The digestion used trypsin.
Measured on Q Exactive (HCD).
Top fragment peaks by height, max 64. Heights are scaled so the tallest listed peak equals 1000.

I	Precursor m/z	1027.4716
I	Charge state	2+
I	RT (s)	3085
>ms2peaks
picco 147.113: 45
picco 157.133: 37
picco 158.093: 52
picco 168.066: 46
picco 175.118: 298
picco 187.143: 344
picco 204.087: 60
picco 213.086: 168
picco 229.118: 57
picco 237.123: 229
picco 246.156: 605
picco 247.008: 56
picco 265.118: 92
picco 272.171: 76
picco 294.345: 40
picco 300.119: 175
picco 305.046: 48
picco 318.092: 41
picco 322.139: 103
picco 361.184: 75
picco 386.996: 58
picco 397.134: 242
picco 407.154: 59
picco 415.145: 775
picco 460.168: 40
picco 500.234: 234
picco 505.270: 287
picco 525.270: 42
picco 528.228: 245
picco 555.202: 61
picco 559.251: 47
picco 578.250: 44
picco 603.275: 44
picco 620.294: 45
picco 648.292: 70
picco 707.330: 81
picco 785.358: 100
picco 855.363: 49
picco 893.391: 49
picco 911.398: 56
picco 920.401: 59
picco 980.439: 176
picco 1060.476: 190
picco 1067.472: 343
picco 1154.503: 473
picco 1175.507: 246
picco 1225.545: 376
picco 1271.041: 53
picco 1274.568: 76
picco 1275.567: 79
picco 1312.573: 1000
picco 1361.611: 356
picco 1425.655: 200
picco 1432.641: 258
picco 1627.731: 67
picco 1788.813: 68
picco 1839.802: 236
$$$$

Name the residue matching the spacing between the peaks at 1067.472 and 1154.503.
The peaks are 87.031 apart, matching serine (S) with residue mass 87.032.

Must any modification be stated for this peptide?
None.

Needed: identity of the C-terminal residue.
Arginine, written R.

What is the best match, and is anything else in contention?
#1 TIPDSDISASSSWSDSTAAR: 99%

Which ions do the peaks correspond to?
175.12 → y1
246.16 → y2
505.27 → y5
620.29 → y6
707.33 → y7
980.44 → y9
1067.47 → y10
1154.50 → y11
1225.55 → y12
1312.57 → y13
1425.66 → y14
1839.80 → y18
920.40 → y18(2+)
158.09 → y1-NH3
603.28 → y6-NH3
911.40 → y18-H2O(2+)
187.14 → a2
213.09 → internal PD
229.12 → internal DI
300.12 → internal PDS
318.09 → internal DSD
415.15 → internal PDSD
528.23 → internal PDSDI

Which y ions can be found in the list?
y1, y2, y5, y6, y7, y9, y10, y11, y12, y13, y14 and y18.

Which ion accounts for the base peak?
The identity of the m/z 1312.573 peak is y13: the last 13 residues (SASSSWSDSTAAR), charge 1+.